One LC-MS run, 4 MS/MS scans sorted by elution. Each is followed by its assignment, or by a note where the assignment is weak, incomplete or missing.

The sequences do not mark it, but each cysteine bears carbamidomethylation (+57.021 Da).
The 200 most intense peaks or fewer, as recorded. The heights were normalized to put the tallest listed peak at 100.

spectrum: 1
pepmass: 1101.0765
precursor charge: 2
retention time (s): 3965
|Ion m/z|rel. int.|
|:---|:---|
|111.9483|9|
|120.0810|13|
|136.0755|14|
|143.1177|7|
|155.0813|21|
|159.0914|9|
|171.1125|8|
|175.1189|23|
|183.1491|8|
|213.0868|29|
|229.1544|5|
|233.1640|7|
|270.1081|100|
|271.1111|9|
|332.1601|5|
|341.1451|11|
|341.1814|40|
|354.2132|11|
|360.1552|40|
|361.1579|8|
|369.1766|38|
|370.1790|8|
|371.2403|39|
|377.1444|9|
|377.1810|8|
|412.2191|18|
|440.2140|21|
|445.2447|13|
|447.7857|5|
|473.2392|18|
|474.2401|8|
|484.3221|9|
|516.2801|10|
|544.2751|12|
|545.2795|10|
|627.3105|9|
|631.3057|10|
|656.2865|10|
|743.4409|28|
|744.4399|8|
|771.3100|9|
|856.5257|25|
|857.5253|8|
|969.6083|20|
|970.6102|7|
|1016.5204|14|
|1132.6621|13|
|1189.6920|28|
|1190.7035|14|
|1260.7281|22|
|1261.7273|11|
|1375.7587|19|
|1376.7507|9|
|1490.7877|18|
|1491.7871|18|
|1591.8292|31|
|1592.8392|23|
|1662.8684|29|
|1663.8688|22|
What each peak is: int. PGD at 270.1081, y3 at 371.2403, int. PGDV at 369.1766, y15 at 1591.8292, y16 at 1662.8684, y11 at 1189.6920, y7 at 743.4409, y8 at 856.5257, y15 13C at 1592.8392, y1 at 175.1189, y12 at 1260.7281, y16 13C at 1663.8688, int. PG at 155.0813, b5 at 440.2140, y9 at 969.6083, y13 at 1375.7587, a5 at 412.2191, y14 13C at 1491.7871, y14 at 1490.7877, y11 13C at 1190.7035, Imm-Y at 136.0755, y10 at 1132.6621, y3-NH3 at 354.2132, y12 13C at 1261.7273, int. APGD at 341.1451, int. PGD 13C at 271.1111, y13 13C at 1376.7507, y4 at 484.3221, y7 13C at 744.4399, b2 at 171.1125, int. PGDV 13C at 370.1790, y8 13C at 857.5253, a2 at 143.1177, y9 13C at 970.6102
Call: VAPGDVATDDAGYILGTTIPVR, confident, 99%
PTMs: none; Monoisotopic mass: 2200.1376 Da; Stretches of unproven order: V1-A2, P3-D5, G16-T18, P20-V21

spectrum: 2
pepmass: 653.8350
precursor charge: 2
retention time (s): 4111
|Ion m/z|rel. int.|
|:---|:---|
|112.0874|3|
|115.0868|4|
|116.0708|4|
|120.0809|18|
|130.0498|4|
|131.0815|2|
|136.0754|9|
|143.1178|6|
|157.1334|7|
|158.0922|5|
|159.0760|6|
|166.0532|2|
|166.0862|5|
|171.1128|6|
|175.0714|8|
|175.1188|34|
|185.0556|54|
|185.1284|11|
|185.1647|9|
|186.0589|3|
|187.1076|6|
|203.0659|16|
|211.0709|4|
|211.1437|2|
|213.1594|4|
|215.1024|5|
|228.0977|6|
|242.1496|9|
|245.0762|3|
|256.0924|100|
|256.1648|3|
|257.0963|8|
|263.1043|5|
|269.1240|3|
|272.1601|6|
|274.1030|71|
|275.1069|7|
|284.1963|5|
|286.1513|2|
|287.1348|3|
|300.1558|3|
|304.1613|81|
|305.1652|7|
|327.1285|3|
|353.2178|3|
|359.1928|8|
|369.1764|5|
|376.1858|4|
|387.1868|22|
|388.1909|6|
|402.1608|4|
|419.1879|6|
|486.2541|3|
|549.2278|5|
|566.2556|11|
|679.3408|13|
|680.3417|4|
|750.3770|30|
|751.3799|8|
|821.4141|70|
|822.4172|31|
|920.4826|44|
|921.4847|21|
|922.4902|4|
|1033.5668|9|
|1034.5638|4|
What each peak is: b3-H2O at 256.0924, y2 at 304.1613, b3 at 274.1030, y7 at 821.4141, b2-H2O at 185.0556, y8 at 920.4826, y1 at 175.1188, y7 13C at 822.4172, y6 at 750.3770, b4 at 387.1868, y8 13C at 921.4847, Imm-F at 120.0809, b2 at 203.0659, y5 at 679.3408, y4 at 566.2556, int. AL at 185.1284, y9 at 1033.5668, int. LV-CO at 185.1647, int. VAA at 242.1496, y6 13C at 751.3799, a4 at 359.1928, b3-H2O 13C at 257.0963, a2 at 175.0714, int. AL-CO at 157.1334, b3 13C at 275.1069, y2 13C at 305.1652, int. VA at 171.1128, b4 13C at 388.1909, int. VA-CO at 143.1178, y3 at 419.1879, int. SA at 159.0760, int. SAL at 272.1601, int. ALV at 284.1963, y4-NH3 at 549.2278, int. FD at 263.1043, y1-NH3 at 158.0922, b4-H2O at 369.1764, y9 13C at 1034.5638, int. LV at 213.1594, y3-NH3 at 402.1608, int. LFD at 376.1858, y5 13C at 680.3417, y8 13C2 at 922.4902, int. AAL at 256.1648, b2-H2O 13C at 186.0589, int. DE at 245.0762, y2-NH3 at 287.1348, b5 at 486.2541, Imm-R-NH3 at 112.0874, y2-H2O at 286.1513, int. SA-CO at 131.0815
Call: DSALVAALFDER, confident, 99%
PTMs: none; Monoisotopic mass: 1305.6565 Da; Stretches of unproven order: D1-S2

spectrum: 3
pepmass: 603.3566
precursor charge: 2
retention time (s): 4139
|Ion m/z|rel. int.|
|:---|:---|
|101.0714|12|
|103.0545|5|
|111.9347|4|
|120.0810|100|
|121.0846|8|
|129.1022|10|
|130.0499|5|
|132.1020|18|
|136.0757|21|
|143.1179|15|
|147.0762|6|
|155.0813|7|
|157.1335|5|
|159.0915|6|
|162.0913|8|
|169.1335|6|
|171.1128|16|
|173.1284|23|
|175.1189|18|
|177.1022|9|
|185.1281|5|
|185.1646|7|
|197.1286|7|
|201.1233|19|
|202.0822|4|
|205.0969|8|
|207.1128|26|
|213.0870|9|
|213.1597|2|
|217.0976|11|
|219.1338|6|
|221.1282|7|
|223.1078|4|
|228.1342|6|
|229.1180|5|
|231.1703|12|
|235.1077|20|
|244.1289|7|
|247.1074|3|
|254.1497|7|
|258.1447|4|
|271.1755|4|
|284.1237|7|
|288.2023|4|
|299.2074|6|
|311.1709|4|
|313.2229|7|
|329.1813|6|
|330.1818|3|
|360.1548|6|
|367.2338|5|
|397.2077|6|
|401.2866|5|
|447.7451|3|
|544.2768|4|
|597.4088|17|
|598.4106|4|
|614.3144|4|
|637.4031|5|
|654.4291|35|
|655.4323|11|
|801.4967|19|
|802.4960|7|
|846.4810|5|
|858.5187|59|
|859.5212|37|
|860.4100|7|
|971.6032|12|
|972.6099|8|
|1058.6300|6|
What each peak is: Imm-F at 120.0810, y8 at 858.5187, y8 13C at 859.5212, y6 at 654.4291, a2 at 207.1128, int. SI-CO at 173.1284, b2 at 235.1077, y7 at 801.4967, int. SI at 201.1233, y1 at 175.1189, y5 at 597.4088, int. IG at 171.1128, int. IG-CO at 143.1179, y9 at 971.6032, b2-H2O at 217.0976, y6 13C at 655.4323, int. GF-CO at 177.1022, y9 13C at 972.6099, Imm-F 13C at 121.0846, int. GF at 205.0969, int. GPV at 254.1497, int. VL-CO at 185.1646, int. PV at 197.1286, int. GP at 155.0813, y7 13C at 802.4960, int. PV-CO at 169.1335, y5 2+ at 299.2074, y10 at 1058.6300, y6-NH3 at 637.4031, int. GPVL at 367.2338, y3 at 401.2866, y2 at 288.2023, int. SIG at 258.1447, y5 13C at 598.4106, y2-NH3 at 271.1755, int. VL at 213.1597
Call: FSIGFGPVLLR, possible, 50% or FSIGFGPVILR, possible, 50%
Leucine and isoleucine cannot be told apart here.

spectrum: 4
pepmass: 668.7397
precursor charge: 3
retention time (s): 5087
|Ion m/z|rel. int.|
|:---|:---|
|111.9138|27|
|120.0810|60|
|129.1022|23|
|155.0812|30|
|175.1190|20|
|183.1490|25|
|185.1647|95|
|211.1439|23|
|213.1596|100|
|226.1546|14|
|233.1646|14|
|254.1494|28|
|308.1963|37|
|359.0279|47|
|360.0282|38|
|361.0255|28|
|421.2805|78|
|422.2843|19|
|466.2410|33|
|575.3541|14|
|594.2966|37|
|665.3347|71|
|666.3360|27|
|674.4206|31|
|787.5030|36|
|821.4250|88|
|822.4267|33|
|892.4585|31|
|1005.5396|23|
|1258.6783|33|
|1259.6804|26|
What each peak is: b2 at 213.1596, a2 at 185.1647, y8 at 821.4250, int. ILPP at 421.2805, y6 at 665.3347, Imm-F at 120.0810, int. LPP at 308.1963, y5 at 594.2966, y13 at 1258.6783, y8 13C at 822.4267, y4 at 466.2410, y9 at 892.4585, int. PG at 155.0812, int. PGV at 254.1494, y6 13C at 666.3360, y13 13C at 1259.6804, int. LP-CO at 183.1490, int. LP at 211.1439, y10 at 1005.5396, y1 at 175.1190, int. ILPP 13C at 422.2843, int. PPILPG at 575.3541
Call: VILPPILPGVLAGVAQGFSR, probable, 90%
PTMs: none; Monoisotopic mass: 2003.1932 Da; Stretches of unproven order: V1-I2, L3-L7, P8-V10, G13-V14, G17-S19

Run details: The sample material stems from Synechococcus elongatus PCC 7942 = FACHB-805. The study examines how thylakoid membranes and photosynthetic complexes are formed in the cyanobacterium Synechococcus elongatus PCC 7942. Thylakoid biogenesis was modulated by light: cultures were grown 14 days under growth light or high light, then the high-light culture was moved to low light for 5 days. Thylakoid membrane proteomes were compared across these stages by label-free quantification. The sample: strain: PCC 7942; material: isolated thylakoid membranes; genotype: wild type; medium: BG11; treatment: growth light (40 µmol photons m-2 s-1); time: 14 days. Digestion: trypsin. Instrument = Q Exactive.